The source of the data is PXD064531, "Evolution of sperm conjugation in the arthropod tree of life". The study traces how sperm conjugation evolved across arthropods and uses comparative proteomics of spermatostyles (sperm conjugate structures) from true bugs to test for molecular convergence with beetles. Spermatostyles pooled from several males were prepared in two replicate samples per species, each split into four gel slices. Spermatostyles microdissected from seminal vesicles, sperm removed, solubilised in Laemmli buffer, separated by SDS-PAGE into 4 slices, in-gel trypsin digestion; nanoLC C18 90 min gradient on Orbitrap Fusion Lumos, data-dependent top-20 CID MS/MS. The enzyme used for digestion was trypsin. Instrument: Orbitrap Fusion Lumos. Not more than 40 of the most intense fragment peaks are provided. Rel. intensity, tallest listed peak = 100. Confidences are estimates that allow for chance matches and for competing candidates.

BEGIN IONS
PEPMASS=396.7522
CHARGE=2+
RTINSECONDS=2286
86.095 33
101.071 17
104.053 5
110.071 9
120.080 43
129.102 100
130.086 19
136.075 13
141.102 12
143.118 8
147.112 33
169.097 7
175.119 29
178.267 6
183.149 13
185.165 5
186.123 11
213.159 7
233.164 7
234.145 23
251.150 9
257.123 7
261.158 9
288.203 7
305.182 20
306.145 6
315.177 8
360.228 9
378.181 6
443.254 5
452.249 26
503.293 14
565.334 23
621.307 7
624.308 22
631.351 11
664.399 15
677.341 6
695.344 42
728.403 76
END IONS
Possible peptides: {"KVIFASK": "99%"}
PTMs: none
Monoisotopic mass: 791.4905 Da
Matched intensity: 48%
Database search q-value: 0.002
Measured neutral mass: 791.490 Da
Assignments: 147.112 = y1 | 234.145 = y2 | 305.182 = y3 | 452.249 = y4 | 565.334 = y5 | 664.399 = y6 | 129.102 = y1-H2O | 130.086 = y1-NH3 | 306.145 = int FAS | 360.228 = int VIF | 86.095 = L/I immonium | 120.080 = F immonium